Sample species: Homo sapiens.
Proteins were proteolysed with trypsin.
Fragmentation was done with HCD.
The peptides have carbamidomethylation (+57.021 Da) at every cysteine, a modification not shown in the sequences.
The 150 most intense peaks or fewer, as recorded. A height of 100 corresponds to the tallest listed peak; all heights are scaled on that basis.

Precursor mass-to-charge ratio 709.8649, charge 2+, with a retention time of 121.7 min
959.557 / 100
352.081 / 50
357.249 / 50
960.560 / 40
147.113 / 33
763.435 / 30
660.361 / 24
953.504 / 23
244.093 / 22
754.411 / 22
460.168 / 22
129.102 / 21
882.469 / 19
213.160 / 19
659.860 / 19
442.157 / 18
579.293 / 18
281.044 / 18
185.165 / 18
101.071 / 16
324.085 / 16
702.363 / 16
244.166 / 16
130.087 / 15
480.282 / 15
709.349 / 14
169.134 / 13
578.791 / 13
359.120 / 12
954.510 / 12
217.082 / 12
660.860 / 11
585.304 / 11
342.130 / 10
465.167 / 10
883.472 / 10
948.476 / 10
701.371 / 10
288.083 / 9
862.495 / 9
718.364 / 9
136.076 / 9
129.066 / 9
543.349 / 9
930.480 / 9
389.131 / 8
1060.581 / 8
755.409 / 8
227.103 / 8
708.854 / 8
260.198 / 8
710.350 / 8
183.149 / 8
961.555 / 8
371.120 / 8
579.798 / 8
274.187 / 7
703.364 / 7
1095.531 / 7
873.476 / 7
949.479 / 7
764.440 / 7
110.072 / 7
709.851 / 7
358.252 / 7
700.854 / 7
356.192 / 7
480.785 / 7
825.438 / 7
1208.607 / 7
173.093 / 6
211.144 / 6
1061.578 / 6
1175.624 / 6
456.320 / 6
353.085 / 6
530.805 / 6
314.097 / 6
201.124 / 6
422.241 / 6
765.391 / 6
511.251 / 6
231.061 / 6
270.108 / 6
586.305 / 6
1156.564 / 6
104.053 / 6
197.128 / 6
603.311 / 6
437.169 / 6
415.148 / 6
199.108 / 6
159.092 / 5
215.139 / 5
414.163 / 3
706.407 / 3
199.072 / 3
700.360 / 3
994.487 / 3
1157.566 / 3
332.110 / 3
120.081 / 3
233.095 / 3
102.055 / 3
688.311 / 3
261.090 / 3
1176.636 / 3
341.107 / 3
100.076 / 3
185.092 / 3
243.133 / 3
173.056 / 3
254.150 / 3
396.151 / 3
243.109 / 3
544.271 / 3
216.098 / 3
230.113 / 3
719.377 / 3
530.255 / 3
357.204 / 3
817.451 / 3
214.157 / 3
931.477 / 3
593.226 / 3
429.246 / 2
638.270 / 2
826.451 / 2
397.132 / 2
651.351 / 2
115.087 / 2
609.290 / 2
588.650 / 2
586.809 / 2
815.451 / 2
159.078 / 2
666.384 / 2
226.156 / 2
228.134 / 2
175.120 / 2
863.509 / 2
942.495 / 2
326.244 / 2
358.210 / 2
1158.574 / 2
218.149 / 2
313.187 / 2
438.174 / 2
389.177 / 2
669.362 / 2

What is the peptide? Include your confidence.
AGDDTPVGYSVPIK, secure, 99%

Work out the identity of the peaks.
959.557 → y(9)
357.249 → y(3)
960.560 → y(9) isotope
147.113 → y(1)
763.435 → y(7)
244.093 → b(3)
460.168 → b(5)
129.102 → y(1)-18
442.157 → b(5)-18
101.071 → a(2)
130.087 → y(1)-17
480.282 → y(9)(2+)
359.120 → b(4)
288.083 → internal GDD
136.076 → Y immonium
129.066 → b(2)
543.349 → y(5)
389.131 → internal GDDT
260.198 → y(2)
764.440 → y(7) isotope
358.252 → y(3) isotope
700.854 → prec-18(2+)
480.785 → y(9)(2+) isotope
1175.624 → y(11)
456.320 → y(4)
530.805 → y(10)(2+)
314.097 → internal DDT-18
603.311 → internal PVGYSV
706.407 → y(6)
332.110 → internal DDT
1176.636 → y(11) isotope
341.107 → b(4)-18
254.150 → internal PVG
216.098 → a(3)

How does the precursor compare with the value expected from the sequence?
With a calculated m/z of 709.8617, the error comes to +4.5 ppm.

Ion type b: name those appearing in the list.
b2, b3, b4 and b5.

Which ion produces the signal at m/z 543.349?
m/z 543.349 is labelled y(5), which refers to the last 5 residues (SVPIK), charge 1+.